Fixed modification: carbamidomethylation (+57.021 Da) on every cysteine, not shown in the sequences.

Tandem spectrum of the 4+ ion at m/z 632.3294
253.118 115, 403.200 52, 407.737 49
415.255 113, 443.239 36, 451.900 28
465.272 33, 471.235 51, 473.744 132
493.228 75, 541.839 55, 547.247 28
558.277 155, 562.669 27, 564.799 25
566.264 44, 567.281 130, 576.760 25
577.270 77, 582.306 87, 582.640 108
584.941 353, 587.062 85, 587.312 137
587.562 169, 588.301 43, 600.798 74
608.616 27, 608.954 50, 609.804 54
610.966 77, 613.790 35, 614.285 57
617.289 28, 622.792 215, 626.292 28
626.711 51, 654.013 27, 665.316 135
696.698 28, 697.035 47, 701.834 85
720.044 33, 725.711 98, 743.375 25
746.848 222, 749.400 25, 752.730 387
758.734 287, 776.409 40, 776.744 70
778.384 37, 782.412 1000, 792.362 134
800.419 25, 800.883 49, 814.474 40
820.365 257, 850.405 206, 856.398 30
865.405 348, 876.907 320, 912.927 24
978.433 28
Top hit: FRDTGKHAVIIYDDLSKQSVAY
Confidence: 85%
Runners-up: none close
Formula: C114H176N30O35
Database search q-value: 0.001
Species: Chlamydomonas reinhardtii
Observed mass: 2525.288 Da
Peak annotations:
  782.412 y7
  758.734 b20^3
  567.281 y5
  253.118 y2
  582.640 b15^3 iso1
  725.711 b19^3
  582.306 b15^3
  577.270 b5
  697.035 b18^3 iso1
  696.698 b18^3
  654.013 b17^3

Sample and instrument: The sample was obtained from Chlamydomonas reinhardtii. Experimental condition: run type: fraction series; strain: UTEX 90; material: whole-cell native extract; treatment: DSSO crosslinking (0.5 mM, 1 hour); extract: size exclusion chromatography fraction of native extract; fraction: SEC fraction 6. enzyme=chymotrypsin. MS instrument: Orbitrap Fusion Lumos | fragmentation: CID.